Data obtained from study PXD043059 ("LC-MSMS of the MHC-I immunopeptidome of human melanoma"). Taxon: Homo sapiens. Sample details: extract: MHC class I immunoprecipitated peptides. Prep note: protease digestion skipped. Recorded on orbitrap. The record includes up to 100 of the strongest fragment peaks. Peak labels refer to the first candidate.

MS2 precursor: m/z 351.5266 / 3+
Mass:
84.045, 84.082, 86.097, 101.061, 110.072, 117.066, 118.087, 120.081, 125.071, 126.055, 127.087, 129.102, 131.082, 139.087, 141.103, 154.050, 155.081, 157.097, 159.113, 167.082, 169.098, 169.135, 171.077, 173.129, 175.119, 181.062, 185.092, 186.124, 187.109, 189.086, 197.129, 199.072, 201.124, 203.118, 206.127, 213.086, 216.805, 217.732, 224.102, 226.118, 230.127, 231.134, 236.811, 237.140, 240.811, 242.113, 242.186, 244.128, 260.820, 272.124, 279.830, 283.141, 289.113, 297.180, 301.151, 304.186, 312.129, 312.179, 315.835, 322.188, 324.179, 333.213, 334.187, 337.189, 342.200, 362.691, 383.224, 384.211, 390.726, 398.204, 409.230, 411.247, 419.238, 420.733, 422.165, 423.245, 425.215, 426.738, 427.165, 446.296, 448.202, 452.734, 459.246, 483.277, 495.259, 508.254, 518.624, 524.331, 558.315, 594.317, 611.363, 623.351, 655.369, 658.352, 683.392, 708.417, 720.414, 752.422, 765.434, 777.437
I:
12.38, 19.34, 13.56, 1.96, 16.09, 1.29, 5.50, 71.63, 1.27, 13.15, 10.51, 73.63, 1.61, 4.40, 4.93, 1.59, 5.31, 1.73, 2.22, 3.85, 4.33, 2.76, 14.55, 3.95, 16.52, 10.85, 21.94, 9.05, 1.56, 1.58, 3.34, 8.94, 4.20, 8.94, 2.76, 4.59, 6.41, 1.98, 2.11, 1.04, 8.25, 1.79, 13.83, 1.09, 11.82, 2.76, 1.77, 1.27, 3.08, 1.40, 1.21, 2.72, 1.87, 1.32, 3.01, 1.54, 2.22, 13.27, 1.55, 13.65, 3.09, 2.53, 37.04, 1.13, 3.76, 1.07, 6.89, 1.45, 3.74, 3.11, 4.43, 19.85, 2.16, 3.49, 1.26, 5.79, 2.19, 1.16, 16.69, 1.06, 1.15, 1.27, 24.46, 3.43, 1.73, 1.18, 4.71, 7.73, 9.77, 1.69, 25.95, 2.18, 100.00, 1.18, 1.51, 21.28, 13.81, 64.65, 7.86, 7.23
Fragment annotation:
ion	m/z
y1	175.119
y2	322.188
y3	459.246
y3^2	230.127
y4	558.315
y5	655.369
y6	752.422
b2	186.124
b3	301.151
b4	398.204
b5	495.259
b2-NH3	169.098
b3-H2O	283.141
internal PVH	334.187
imm K-NH3	84.082
imm H	110.072
imm F	120.081
Matches:
* GKDPPVHFR [99%]
Mods: none
Monoisotopic mass: 1051.5563 Da
Explained intensity: 44%
Backbone bonds with an ion: 7 of 8
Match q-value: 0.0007
Source protein: Zinc finger protein 785 (ZNF785, A8K8V0)
Protein's organism: Homo sapiens
Observed mass: 1051.558 Da
Order not fixed by the main ion series: G1-K2